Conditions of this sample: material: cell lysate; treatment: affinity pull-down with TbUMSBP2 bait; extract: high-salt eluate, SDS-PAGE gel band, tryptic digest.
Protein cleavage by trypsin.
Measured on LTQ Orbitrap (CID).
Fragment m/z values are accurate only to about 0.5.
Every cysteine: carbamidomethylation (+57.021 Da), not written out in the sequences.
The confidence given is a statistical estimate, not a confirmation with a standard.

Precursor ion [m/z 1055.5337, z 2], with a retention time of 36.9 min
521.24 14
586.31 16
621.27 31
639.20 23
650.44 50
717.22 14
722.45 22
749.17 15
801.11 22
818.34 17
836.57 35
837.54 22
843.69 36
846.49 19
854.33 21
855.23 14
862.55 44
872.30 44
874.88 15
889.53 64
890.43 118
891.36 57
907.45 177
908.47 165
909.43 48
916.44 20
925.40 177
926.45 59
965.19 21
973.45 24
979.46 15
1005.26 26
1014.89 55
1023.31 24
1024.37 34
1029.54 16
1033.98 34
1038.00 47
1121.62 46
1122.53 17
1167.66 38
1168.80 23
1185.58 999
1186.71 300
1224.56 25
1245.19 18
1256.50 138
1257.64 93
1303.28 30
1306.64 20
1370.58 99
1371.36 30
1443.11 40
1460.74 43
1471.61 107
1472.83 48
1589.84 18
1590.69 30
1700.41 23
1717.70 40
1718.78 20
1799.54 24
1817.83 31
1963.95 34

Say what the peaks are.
{"y4": 521.24, "b6-H2O": 621.27, "b6": 639.20, "y5": 650.44, "b7-H2O": 722.45, "y15^2": 843.69, "b8": 854.33, "b8 iso1": 855.23, "y7": 862.55, "b9-H2O": 907.45, "b9": 925.40, "b9 iso1": 926.45, "y8-H2O": 973.45, "y10-H2O": 1167.66, "y10-H2O iso1": 1168.80, "y10": 1185.58, "y10 iso1": 1186.71, "y11": 1256.50, "y11 iso1": 1257.64, "y12": 1370.58, "b14": 1460.74, "y13": 1471.61, "b15": 1589.84, "b16": 1717.70, "b16 iso1": 1718.78, "b18": 1963.95}

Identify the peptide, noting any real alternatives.
* GGYFTLTNAPPELVEQVM(ox)K | almost certain, 99%

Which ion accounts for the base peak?
What appears at m/z 1185.58 is y10, namely the last 10 residues (PPELVEQVMK), charge 1+.